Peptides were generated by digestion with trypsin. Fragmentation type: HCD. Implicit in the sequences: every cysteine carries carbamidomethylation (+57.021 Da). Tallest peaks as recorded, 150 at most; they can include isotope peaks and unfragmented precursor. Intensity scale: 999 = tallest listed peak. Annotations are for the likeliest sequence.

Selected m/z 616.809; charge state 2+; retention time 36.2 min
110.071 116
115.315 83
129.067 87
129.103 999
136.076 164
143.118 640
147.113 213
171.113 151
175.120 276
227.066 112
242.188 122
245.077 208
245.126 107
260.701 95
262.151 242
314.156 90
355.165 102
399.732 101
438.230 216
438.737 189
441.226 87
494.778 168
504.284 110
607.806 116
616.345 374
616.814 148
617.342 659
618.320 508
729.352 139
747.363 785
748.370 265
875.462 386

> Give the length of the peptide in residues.
It has 10 residues.

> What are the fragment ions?
y1 175.120; b2-H2O 227.066; internal-IK 242.188; b2 245.077; y2-NH3 245.126; y2 262.151; y7++ 438.230; y7++ M+1 438.737; y8++ 494.778; y4 504.284; prec-H2O++ 607.806; prec++ 616.814; b6 729.352; y6 747.363; y6 M+1 748.370; y7 875.462

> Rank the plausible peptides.
EDIKENLESR, firm, 99%

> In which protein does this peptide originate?
3-mercaptopyruvate sulfurtransferase (MPST, P25325), residues 167 to 176.

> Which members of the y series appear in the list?
y1, y2, y4, y6, y7 and y8.

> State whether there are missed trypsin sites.
1 skipped, after K4.